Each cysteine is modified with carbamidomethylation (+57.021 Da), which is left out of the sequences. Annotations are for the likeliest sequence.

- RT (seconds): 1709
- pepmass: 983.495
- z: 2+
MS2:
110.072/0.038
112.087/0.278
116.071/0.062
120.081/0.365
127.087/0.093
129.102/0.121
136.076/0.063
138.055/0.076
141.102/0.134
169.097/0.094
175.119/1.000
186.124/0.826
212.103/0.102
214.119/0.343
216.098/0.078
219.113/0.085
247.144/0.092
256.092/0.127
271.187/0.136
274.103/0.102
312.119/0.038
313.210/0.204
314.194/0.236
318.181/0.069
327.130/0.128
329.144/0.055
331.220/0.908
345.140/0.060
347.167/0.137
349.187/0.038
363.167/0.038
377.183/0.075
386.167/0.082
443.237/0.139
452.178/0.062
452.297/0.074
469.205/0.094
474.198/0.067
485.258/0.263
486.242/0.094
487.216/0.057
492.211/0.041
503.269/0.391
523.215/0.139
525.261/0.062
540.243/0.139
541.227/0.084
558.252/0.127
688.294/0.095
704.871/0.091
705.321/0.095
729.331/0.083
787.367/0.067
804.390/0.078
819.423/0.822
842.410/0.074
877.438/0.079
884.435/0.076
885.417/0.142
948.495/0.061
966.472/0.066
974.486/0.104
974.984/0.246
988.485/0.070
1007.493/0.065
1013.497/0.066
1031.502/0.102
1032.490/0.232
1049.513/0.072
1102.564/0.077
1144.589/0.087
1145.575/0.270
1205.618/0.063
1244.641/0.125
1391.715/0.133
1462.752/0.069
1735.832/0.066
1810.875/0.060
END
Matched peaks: 175.119: y1 +R; 331.220: y2 +R; 503.269: y4 +GD; 1049.513: y9; 525.261: y9²⁺; 704.871: y12²⁺ +FVI; 819.423: y15²⁺ +GTA; 214.119: b2 +NV; 329.144: b3 +D; 386.167: b4 +G; 487.216: b5 +T; 558.252: b6 +A; 705.321: b7 +F; 804.390: b8 +V; 313.210: y2-H2O; 314.194: y2-NH3; 485.258: y4-H2O; 486.242: y4-NH3; 729.331: y6-NH3; 884.435: y8-H2O; 885.417: y8-NH3; 1031.502: y9-H2O; 1032.490: y9-NH3; 1144.589: y10-H2O; 1145.575: y10-NH3; 1244.641: y11-NH3; 1391.715: y12-NH3; 1462.752: y13-NH3; 1735.832: y16-NH3; 312.119: b3-NH3; 469.205: b5-H2O; 540.243: b6-H2O; 541.227: b6-NH3; 688.294: b7-NH3; 787.367: b8-NH3; 186.124: a2; 974.486: precursor-H2O²⁺; 974.984: precursor-NH3²⁺; 219.113: int. AF; 247.144: int. FV; 256.092: int. DGT-H2O; 274.103: int. DGT; 318.181: int. AFV; 345.140: int. DGTA; 377.183: int. GTAF; 112.087: immonium R-NH3; 120.081: immonium F
Proposed sequence: NVDGTAFVIFGVQDGDRR
Confidence: 99%
Modifications: none
Bond coverage: 11 of 17
Taxon: Equus caballus

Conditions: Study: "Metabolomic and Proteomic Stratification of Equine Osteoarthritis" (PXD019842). Sampled organism(s): Equus caballus. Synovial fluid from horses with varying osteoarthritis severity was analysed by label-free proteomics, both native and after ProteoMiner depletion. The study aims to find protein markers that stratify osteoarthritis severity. Recorded for this sample: material: synovial fluid; extract: ProteoMiner depleted. Digestion protease: trypsin. The instrument in this experiment was Q Exactive.